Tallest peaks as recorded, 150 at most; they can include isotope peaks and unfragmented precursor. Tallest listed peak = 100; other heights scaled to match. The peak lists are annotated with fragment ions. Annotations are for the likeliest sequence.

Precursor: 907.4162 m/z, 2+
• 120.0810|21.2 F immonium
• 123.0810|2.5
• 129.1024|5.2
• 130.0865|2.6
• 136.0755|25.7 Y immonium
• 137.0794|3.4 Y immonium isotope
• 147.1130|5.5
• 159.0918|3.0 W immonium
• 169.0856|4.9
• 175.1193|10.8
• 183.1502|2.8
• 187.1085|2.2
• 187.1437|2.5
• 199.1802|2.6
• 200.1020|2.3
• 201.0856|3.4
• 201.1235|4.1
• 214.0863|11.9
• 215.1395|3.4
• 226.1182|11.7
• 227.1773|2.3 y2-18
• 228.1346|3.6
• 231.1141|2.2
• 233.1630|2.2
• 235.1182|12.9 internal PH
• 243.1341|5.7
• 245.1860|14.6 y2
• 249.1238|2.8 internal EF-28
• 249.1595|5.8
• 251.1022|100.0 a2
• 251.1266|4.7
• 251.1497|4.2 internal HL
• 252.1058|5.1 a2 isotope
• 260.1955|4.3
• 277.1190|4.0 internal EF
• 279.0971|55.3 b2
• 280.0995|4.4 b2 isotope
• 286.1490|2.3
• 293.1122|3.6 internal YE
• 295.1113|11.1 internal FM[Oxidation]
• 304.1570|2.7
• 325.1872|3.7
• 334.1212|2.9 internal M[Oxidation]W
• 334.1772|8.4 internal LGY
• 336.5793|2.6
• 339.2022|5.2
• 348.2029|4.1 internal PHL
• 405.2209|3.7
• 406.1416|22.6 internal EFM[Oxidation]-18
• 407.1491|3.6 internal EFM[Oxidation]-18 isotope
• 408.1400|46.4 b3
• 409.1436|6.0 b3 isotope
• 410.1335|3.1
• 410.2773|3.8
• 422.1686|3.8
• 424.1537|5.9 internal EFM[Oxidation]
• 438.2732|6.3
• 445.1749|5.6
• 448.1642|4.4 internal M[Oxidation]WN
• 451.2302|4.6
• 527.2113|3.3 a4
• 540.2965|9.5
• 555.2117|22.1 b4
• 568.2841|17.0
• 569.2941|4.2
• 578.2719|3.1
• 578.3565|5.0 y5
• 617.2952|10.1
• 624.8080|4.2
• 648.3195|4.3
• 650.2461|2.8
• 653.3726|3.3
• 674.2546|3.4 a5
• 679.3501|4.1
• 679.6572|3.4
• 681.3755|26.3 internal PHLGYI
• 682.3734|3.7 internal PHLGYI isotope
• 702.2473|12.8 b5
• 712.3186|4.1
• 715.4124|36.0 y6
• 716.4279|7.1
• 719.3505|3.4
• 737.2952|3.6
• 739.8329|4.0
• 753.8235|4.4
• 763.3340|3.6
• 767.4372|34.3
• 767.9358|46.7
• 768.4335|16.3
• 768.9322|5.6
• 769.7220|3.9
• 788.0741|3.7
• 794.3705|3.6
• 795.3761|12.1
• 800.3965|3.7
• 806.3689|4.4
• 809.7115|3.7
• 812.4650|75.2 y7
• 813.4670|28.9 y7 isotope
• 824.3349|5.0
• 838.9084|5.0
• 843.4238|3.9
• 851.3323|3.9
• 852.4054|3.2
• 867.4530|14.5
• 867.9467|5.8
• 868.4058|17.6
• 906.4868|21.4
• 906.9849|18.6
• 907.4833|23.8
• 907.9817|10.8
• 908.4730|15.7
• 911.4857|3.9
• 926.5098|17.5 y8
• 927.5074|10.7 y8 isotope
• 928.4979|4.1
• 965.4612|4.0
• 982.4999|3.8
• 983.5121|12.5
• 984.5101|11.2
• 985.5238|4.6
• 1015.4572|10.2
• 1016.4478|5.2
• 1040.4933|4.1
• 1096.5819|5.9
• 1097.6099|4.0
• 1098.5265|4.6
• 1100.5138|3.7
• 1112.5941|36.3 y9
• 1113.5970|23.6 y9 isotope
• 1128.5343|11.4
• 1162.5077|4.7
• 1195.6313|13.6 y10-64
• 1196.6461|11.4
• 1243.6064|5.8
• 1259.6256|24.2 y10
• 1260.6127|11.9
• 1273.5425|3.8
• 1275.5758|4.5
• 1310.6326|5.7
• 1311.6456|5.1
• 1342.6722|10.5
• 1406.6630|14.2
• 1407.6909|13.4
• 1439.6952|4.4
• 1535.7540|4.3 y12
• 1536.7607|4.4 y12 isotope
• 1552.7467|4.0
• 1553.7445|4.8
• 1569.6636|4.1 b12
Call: DYEFM[Oxidation]WNPHLGYIL (0.99)
Chemical formula: C87H116N18O23S; Error: -0.2 ppm; Share of listed intensity explained: 50%; Backbone bonds with an ion: 9 of 13; Protein: Creatine kinase B-type (CKB, P12277); Measured neutral mass: 1812.818 Da

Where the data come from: The sample was sourced from Homo sapiens. Sample details: run type: fraction series; strain: HEK293; material: cells; fraction: 06. The fragments were produced by HCD.